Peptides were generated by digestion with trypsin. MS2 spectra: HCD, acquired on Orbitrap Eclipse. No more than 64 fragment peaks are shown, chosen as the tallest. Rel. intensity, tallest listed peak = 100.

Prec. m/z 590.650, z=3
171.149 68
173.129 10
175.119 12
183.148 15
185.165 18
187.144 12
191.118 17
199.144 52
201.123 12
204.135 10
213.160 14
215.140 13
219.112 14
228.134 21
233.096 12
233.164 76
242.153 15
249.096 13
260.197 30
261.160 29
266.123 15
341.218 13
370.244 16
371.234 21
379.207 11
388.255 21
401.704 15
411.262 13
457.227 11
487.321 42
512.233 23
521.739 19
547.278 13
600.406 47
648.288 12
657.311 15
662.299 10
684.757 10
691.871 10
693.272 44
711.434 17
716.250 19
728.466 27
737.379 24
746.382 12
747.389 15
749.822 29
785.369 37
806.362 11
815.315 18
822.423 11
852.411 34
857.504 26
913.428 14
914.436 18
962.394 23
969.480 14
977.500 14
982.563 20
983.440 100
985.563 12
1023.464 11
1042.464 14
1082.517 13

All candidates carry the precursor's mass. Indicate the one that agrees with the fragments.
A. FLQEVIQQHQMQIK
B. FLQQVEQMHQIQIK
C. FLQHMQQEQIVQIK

C; FLQHMQQEQIVQIK.

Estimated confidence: secure
Peak annotations: 233.16: a2 | 260.20: y2 | 261.16: b2 | 341.22: QIV internal | 370.24: y3-H2O | 371.23: y3-NH3 | 379.21: LQH internal | 388.26: y3 | 457.23: b7++ | 487.32: y4 | 521.74: b8++ | 600.41: y5 | 657.31: b5 | 711.43: y6-NH3 | 728.47: y6 | 746.38: y12-H2O++ | 785.37: b6 | 857.50: y7 | 913.43: b7 | 985.56: y8 | 1042.46: b8
Looks chimeric with: VVMDYANLEK [z=2] - 199.14: b2 | 737.38: y6 | 852.41: y7 | 983.44: y8 | 1082.52: y9